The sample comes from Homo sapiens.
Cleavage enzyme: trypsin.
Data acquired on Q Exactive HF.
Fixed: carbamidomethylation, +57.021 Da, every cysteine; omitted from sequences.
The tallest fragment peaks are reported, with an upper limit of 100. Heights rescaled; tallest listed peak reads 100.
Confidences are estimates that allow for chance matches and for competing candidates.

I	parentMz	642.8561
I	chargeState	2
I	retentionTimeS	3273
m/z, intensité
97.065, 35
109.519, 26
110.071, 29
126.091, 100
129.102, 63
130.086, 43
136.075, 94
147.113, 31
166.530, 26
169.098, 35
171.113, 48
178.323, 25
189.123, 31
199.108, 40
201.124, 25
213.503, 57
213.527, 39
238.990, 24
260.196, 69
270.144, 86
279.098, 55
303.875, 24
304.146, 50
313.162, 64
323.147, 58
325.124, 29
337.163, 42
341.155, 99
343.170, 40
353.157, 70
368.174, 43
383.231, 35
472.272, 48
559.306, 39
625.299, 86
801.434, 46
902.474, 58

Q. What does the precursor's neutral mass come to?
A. 1283.698 Da. Working: subtract the proton mass 1.00728 from the m/z, then multiply by 2.

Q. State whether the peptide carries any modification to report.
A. No reportable modification.

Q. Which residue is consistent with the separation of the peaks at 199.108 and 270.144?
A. Observed 71.036, residue mass 71.037, matched to alanine (A).

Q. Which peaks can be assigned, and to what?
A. [(129.102, "y1-18"), (130.086, "y1-17"), (147.113, "y1"), (171.113, "a2"), (199.108, "b2"), (260.196, "y2"), (270.144, "b3"), (383.231, "b4"), (472.272, "y4"), (559.306, "y5"), (801.434, "y7"), (902.474, "y8")]

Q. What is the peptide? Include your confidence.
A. {"TPAITLESPDIK": "99%"}

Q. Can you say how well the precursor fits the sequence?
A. Taking 642.8559 as the calculated m/z, the error equals +0.3 ppm.

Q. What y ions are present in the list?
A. y1, y2, y4, y5, y7 and y8.

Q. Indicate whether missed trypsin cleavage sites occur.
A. No, none.